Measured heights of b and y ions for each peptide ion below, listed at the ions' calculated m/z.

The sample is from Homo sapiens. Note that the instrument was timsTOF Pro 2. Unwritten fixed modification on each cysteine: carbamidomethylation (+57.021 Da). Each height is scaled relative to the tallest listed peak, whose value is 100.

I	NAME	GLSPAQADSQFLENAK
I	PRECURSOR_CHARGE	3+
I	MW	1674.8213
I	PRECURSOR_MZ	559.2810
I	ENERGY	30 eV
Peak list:
258.145,35 b3
332.193,58 y3
425.227,59 y7++
426.235,36 b5
461.235,42 y4
554.293,96 b6
574.320,62 y5
625.330,67 b7
625.804,44 y11++
661.323,81 y12++
709.849,63 y13++
721.388,100 y6
740.357,33 b8
753.365,50 y14++
827.389,21 b9
849.446,83 y7
936.479,23 y8
955.448,38 b10
1051.505,29 y9
1122.543,19 y10
//

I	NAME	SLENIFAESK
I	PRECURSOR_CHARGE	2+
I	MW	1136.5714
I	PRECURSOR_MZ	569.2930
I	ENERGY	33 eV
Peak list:
234.145,37 y2
330.166,43 b3
363.187,32 y3
434.225,14 y4
444.209,11 b4
581.293,100 y5
694.377,21 y6
704.361,30 b6
775.398,24 b7
808.420,14 y7
937.463,74 y8
//

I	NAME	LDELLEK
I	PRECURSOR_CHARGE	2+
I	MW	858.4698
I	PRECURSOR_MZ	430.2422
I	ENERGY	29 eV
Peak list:
229.118,16 b2
276.155,20 y2
358.161,7 b3
389.239,7 y3
471.245,11 b4
502.324,6 y4
584.329,7 b5
631.366,62 y5
746.393,100 y6
//

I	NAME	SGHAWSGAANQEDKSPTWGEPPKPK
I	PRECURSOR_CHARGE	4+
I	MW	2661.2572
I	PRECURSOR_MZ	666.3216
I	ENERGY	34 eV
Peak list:
244.166,33 y2
353.157,27 b4
469.758,48 y8++
470.207,38 b10++
534.236,23 b11++
539.236,20 b5
566.366,100 y5
612.325,36 y11++
626.268,34 b6
676.372,69 y12++
683.290,14 b7
695.409,28 y6
733.886,31 y13++
752.430,26 y7
754.327,36 b8
825.364,56 b9
862.436,32 y15++
862.885,10 b17++
919.458,40 y16++
938.509,27 y8
939.407,11 b10
984.435,14 b19++
1136.610,14 y10
//

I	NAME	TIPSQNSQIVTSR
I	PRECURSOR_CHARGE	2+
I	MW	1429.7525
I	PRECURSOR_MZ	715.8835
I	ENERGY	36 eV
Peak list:
215.139,38 b2
262.151,100 y2
363.199,22 y3
399.224,50 b4
462.267,67 y4
527.282,16 b5
575.351,46 y5
641.325,20 b6
703.410,33 y6
728.357,15 b7
790.442,18 y7
856.416,28 b8
904.485,23 y8
969.500,21 b9
1032.543,24 y9
1119.575,26 y10
1216.628,21 y11
//

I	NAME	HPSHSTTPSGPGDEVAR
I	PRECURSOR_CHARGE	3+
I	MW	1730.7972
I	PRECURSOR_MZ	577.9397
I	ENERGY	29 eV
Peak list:
345.224,85 y3
492.741,61 y10++
543.265,100 y11++
646.315,43 y6
748.337,70 b7
797.876,83 y16++
887.422,50 y9
984.474,33 y10
//

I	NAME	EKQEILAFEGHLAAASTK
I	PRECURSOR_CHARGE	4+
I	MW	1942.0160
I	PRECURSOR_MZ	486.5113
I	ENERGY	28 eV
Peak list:
248.160,46 y2
386.203,49 b3
428.238,70 y9++
477.267,72 y5
492.759,63 y10++
515.246,57 b4
548.304,30 y6
566.293,72 y11++
601.812,100 y12++
628.330,40 b5
658.354,91 y13++
661.388,26 y7
698.367,52 b12++
741.414,63 b6
843.446,57 y16++
855.468,42 y9
984.511,25 y10
1131.579,35 y11
//

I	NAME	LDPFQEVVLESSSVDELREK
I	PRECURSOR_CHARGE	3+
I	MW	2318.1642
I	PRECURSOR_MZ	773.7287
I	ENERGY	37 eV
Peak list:
326.171,28 b3
395.209,39 y6++
545.341,47 y4
575.291,56 y10++
601.298,30 b5
639.812,49 y11++
674.383,21 y5
696.354,26 y12++
730.341,20 b6
745.888,100 y13++
789.410,21 y6
795.423,22 y14++
859.944,18 y15++
888.479,20 y7
923.973,98 y16++
975.511,19 y8
1041.562,28 b9
1046.034,32 y18++
1103.547,35 y19++
1149.575,25 y10
1278.617,21 y11
1391.701,38 y12
1490.770,22 y13
//

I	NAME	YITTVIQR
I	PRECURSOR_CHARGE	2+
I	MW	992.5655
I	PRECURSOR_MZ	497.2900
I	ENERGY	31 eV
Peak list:
277.155,22 b2
416.262,11 y3
578.318,12 b5
717.425,100 y6
830.509,9 y7
//